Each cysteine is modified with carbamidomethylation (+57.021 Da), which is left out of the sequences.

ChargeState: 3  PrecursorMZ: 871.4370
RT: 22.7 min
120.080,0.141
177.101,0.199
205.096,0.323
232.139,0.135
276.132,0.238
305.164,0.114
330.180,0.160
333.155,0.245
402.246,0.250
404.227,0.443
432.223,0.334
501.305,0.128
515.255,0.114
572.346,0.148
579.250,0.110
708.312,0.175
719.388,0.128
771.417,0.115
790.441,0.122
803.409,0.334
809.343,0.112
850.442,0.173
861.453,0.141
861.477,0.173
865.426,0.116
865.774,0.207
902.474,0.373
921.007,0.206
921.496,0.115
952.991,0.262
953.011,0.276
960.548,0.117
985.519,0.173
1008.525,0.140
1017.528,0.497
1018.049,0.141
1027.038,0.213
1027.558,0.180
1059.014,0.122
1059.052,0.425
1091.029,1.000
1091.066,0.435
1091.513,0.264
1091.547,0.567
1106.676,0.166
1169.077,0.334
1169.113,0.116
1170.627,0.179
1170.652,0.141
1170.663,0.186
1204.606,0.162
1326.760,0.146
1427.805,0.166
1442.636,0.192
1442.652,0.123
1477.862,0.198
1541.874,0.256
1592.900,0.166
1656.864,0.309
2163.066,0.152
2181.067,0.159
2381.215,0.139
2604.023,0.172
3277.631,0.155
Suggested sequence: GFAGVM[Oxidation]ETFDNTRPIVAAM[Oxidation]AVGIGR
Estimated probability: 99%
Other possibilities: none
Chemical formula: C113H182N32O35S2
Calculated monoisotopic mass: 2611.2887 Da
Precursor mass error: +0.2 ppm
Bond coverage: 19 of 24
Fragment assignments:
| m/z | ion |
|---|---|
| 120.080 | Imm-F |
| 177.101 | a2 |
| 205.096 | b2 |
| 232.139 | y2 |
| 276.132 | b3 |
| 333.155 | b4 |
| 402.246 | y4 |
| 404.227 | a5 |
| 432.223 | b5 |
| 501.305 | y5 |
| 515.255 | b6-CH4SO |
| 572.346 | y6 |
| 579.250 | b6 |
| 708.312 | b7 |
| 719.388 | y7 |
| 771.417 | y15^2+ |
| 809.343 | b8 |
| 861.453 | y9 |
| 865.426 | prec-H2O^3+ |
| 865.774 | prec-NH3^3+ |
| 902.474 | y17^2+ |
| 953.011 | y18^2+ |
| 960.548 | y10 |
| 985.519 | y19-CH4SO^2+ |
| 1008.525 | y19-H2O^2+ |
| 1017.528 | y19^2+ |
| 1091.029 | y20^2+ |
| 1169.077 | y22^2+ |
| 1170.663 | y12 |
| 1204.606 | y23^2+ |
| 1326.760 | y13 |
| 1427.805 | y14 |
| 1442.636 | b13 |
| 1541.874 | y15 |
| 1656.864 | y16 |
| 2163.066 | y20-H2O |
| 2181.067 | y20 |

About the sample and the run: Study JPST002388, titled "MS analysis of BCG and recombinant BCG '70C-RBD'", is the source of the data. Sample details: organism: Mycobacterium bovis BCG; medium: Sauton medium; extract: SDS-PAGE gel band, in-gel trypsin digest. The protease used was trypsin. Measurements were performed with TripleTOF 5600 as the instrument.